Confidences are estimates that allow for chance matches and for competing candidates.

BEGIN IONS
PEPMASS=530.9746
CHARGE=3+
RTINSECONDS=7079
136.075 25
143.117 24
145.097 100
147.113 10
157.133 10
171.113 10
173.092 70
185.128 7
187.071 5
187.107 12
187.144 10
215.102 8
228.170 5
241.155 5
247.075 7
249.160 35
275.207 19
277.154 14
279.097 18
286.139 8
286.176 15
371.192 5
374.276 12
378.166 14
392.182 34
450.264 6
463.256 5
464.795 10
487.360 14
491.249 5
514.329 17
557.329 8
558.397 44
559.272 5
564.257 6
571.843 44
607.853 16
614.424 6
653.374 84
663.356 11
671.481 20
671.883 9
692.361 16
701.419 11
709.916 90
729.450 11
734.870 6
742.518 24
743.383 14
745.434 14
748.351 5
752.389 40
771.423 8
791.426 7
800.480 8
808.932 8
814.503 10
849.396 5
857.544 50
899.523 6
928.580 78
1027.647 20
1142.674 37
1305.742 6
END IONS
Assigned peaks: y_1 +K = 147.11; y_2 +K = 275.21; y_3 +V = 374.28; y_4 +L = 487.36; y_5 +A = 558.40; y_6 +I = 671.48; y_7 +A = 742.52; y_8 +D = 857.54; y_9 +A = 928.58; y_9 2+ = 464.80; y_10 +V = 1027.65; y_10 2+ = 514.33; y_11 +D = 1142.67; y_11 2+ = 571.84; y_12 +Y = 1305.74; y_12 2+ = 653.37; y_13 2+ +L = 709.92; y_14 2+ +A = 745.43; b_2 +TA = 173.09; b_3 +L = 286.18; b_8 = 849.40; a_2 = 145.10; int. VA-CO = 143.12; int. AL-CO = 157.13; int. VA = 171.11; int. AL = 185.13; int. AD = 187.07; int. DV-CO = 187.11; int. DV = 215.10; int. VK = 228.17; int. LY-CO = 249.16; int. LY = 277.15; int. YD = 279.10; int. DVA = 286.14; int. ADAI = 371.19; int. YDV = 378.17; int. LYD = 392.18; int. LYDV = 491.25; Y immonium = 136.08
Best match: TALYDVADAIALVKK
Estimated confidence: 0.99
Calculated monoisotopic mass: 1589.9029 Da
Bonds covered: 14 of 14
Measured neutral mass: 1589.902 Da

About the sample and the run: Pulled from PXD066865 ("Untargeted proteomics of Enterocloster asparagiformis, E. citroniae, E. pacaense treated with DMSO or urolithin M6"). Conditions of this sample: material: cell lysate; treatment: vehicle (DMSO); time: 4 h. Proteins were proteolysed with trypsin. The experiment used Orbitrap Fusion as its mass spectrometer.